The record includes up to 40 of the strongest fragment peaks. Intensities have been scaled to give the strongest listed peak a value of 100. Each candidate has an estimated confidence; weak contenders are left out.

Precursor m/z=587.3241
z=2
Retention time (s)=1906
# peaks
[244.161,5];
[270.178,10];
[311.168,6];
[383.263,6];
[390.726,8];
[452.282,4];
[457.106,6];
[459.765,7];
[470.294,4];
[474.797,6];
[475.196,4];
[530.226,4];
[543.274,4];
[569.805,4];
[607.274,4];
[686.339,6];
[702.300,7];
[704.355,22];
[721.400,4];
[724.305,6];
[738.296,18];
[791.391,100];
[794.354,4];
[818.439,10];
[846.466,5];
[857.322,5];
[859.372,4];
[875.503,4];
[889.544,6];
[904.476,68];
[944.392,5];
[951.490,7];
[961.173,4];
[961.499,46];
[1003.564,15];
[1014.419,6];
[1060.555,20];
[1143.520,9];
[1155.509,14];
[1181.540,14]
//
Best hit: LGVLSIDTMPK [almost certain, 99%]
Precursor error: -11.8 ppm
Intensity explained: 53%
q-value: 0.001
Protein match: DUF833-domain-containing protein (PDIGIT_LOCUS13624, A0A9W4UPB5)
Protein's organism: Periconia digitata
Termini: one end was not made by the enzyme
Stretches of unproven order: I6-M9, P10-K11
Assigned peaks:
y2 244.16
b3 270.18
b4 383.26
b5-H2O 452.28
b5 470.29
y6-H2O 686.34
y6 704.36
y7 791.39
y8 904.48
y9 1003.56
y10 1060.56

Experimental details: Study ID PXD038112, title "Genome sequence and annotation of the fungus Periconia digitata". Origin (species): Periconia digitata. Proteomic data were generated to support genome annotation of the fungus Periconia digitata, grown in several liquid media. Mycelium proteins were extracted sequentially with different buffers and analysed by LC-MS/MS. Protease: trypsin. Spectra were acquired on timsTOF Pro.